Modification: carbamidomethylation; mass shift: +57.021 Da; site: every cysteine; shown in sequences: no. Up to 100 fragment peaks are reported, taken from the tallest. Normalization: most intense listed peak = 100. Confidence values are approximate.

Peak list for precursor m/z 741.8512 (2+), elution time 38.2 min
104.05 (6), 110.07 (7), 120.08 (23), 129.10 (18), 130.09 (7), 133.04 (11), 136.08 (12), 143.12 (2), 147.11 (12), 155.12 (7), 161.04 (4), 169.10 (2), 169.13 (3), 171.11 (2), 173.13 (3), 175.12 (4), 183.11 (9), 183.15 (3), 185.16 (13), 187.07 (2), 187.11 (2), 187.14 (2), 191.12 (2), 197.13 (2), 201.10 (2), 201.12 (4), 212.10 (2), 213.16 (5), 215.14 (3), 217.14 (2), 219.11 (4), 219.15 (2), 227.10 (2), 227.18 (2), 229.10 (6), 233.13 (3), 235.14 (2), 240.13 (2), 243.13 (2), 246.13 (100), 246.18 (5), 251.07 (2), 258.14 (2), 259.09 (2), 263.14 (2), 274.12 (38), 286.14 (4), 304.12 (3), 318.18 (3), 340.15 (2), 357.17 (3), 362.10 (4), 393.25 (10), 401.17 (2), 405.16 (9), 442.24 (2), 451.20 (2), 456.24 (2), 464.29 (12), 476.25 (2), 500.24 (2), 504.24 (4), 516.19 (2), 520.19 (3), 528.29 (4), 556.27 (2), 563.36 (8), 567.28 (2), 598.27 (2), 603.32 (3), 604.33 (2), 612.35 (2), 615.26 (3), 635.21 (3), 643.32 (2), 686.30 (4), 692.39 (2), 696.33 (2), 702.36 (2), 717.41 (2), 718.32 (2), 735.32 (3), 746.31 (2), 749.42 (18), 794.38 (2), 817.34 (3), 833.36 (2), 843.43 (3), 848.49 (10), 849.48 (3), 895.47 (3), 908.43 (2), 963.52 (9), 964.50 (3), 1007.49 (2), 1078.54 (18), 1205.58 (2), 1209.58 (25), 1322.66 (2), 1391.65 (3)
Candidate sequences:
1) CLMDDVGEVAFVK, 0.99
Mods: only the fixed ones
Formula: C64H103N15O21S2
Precursor error: -1.1 ppm
Bonds covered: 12 of 12
Observed mass: 1481.688 Da
Order taken from the database: none
Identified fragments:
Imm-M: 104.05
Imm-F: 120.08
y1-H2O: 129.10
y1-NH3: 130.09
a1: 133.04
internal VA-CO: 143.12
y1: 147.11
internal VA: 171.11
internal GE: 187.07
internal AF-CO: 191.12
internal AF: 219.11
a2: 246.13
y2: 246.18
b2: 274.12
internal VGE: 286.14
internal VAF: 318.18
internal GEVA: 357.17
internal MDD: 362.10
y3: 393.25
internal DVGE: 401.17
b3: 405.16
y4: 464.29
b4: 520.19
y5: 563.36
b5: 635.21
y6: 692.39
y7: 749.42
y8: 848.49
y9: 963.52
y10: 1078.54
y11: 1209.58
y12: 1322.66

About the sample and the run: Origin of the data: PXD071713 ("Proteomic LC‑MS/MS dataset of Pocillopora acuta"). Sample organism: Pocillopora acuta. Pools of 10 larvae extracted with TFA and neutralised with Tris, reduced (TCEP), alkylated (chloroacetamide), trypsin-digested and C18-desalted. NanoLC on CSH C18 with a 45 min gradient, Q Exactive HF, positive ESI, Top20 DDA. Sample details: material: whole larvae (pool of 10); time: planula larva. Protease: trypsin. Note that the data were acquired on Q Exactive HF with HCD fragmentation.